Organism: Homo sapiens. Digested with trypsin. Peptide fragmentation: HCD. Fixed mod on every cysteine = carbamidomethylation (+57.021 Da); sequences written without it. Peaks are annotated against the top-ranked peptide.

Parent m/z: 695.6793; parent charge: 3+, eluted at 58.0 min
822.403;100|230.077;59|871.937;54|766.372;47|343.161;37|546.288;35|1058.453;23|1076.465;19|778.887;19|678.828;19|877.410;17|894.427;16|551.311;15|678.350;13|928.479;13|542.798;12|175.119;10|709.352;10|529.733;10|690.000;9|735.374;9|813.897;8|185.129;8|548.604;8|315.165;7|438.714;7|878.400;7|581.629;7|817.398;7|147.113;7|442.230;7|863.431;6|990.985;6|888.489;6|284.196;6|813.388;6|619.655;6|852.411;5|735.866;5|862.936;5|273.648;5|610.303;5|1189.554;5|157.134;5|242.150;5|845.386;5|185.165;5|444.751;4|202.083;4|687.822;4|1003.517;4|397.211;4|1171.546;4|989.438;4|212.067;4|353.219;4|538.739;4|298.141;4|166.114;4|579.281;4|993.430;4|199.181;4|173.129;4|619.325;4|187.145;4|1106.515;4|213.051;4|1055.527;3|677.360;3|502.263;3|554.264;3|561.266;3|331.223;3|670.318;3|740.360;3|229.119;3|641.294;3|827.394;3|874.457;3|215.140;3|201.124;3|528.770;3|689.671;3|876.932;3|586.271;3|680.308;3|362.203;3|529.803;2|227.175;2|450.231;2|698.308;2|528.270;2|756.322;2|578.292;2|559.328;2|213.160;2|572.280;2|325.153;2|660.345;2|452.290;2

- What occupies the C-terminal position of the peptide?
  R (arginine).

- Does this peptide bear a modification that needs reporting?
  Modifications to report: none.

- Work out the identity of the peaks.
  {"y1": 175.12, "y2": 331.22, "y2(2+)": 166.11, "y4": 559.33, "y7": 888.49, "y7(2+)": 444.75, "y8": 1003.52, "y8(2+)": 502.26, "y10(2+)": 610.30, "y11(2+)": 678.83, "y12(2+)": 735.37, "y13(2+)": 778.89, "y14(2+)": 822.40, "y15(2+)": 871.94, "y15(3+)": 581.63, "y16(2+)": 928.48, "y16(3+)": 619.33, "b2": 230.08, "b3": 343.16, "b4": 442.23, "b15(2+)": 813.39, "y11-NH3(2+)": 670.32, "y14-NH3(2+)": 813.90, "y15-H2O(2+)": 862.94, "y15-NH3(2+)": 863.43, "b2-H2O": 212.07, "b2-NH3": 213.05, "b3-H2O": 325.15, "a2": 202.08, "a3": 315.17, "p-H2O(3+)": 689.67, "p-NH3(3+)": 690.00, "SI-CO internal": 173.13, "LV-CO internal": 185.17, "SI internal": 201.12, "LV internal": 213.16, "EV internal": 229.12, "y16(3+) 13C": 619.66}

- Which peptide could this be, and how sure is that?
  #1 DNLVSSIHTDDSLEVERR (99%)